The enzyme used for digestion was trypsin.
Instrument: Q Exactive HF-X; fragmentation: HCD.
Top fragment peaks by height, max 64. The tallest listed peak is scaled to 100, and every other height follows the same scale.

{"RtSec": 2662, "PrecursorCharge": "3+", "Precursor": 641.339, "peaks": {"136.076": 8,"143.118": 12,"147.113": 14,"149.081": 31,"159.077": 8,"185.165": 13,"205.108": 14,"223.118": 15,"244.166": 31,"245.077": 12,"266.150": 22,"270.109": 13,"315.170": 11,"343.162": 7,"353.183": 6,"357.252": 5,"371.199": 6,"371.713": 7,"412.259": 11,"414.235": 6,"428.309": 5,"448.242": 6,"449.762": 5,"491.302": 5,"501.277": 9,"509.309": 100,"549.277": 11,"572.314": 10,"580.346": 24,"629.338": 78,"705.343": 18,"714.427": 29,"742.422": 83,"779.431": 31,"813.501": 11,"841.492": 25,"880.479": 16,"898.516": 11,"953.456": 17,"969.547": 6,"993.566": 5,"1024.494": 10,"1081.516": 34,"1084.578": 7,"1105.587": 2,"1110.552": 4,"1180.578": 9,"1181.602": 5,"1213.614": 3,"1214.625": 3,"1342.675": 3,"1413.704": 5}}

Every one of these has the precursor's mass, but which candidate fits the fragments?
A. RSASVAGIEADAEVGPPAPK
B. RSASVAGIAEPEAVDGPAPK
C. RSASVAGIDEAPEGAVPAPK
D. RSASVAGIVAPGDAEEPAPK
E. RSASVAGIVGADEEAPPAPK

(E)
b and y ions with a match: 12 for A, 10 for B, 10 for C, 13 for D and 23 for E.

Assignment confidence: 99%
Ions assigned:
147.113,y_1
159.077,SA internal
244.166,y_2
245.077,DE internal
266.150,APP internal
315.170,b_7^2
343.162,VGAD internal
371.713,b_8^2
412.259,y_4
449.762,b_10^2
501.277,b_5
509.309,y_5
572.314,b_6
580.346,y_6
629.338,b_7
714.427,a_8
742.422,b_8
813.501,a_9
841.492,b_9
898.516,b_10
953.456,y_9
969.547,b_11
1024.494,y_10
1081.516,y_11
1084.578,b_12
1180.578,y_12
1213.614,b_13
1214.625,b_13 13C
1342.675,b_14
1413.704,b_15